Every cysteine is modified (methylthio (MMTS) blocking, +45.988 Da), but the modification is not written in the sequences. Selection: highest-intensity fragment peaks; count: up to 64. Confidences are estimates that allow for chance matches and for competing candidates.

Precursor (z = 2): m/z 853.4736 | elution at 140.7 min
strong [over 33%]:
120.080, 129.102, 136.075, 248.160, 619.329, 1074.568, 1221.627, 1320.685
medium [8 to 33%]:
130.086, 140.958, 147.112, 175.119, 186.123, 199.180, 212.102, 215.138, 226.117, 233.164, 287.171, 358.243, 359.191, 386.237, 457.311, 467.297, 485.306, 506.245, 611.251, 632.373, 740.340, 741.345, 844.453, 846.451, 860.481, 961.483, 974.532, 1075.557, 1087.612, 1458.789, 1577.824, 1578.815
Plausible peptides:
* KGTVVFLDNILEETK	99%
PTMs: none
Precursor error: +1.7 ppm
Matched intensity: 79%
From protein: Arginine--tRNA ligase, cytoplasmic (YDR341C, Q05506)
Measured neutral mass: 1704.933 Da
Annotation: {"immonium F": 120.080, "y1-H2O": 129.102, "y1-NH3": 130.086, "y1": 147.112, "b2": 186.123, "y2": 248.160, "b3": 287.171, "a4": 358.243, "y3-H2O": 359.191, "b4": 386.237, "a5": 457.311, "b5-H2O": 467.297, "b5": 485.306, "y4": 506.245, "y5": 619.329, "b6": 632.373, "precursor-H2O(2+)": 844.453, "y7": 846.451, "b8": 860.481, "y8": 961.483, "b9": 974.532, "y9": 1074.568, "b10": 1087.612, "y10": 1221.627, "y11": 1320.685, "b13": 1458.789, "y14": 1577.824, "y14 iso1": 1578.815}

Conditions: The sample material stems from Saccharomyces cerevisiae. The sample: material: whole cell lysate, affinity pulldown eluate; medium: YPD; time: mid-exponential phase. Digestion protease: trypsin. Note that the instrument was Q Exactive.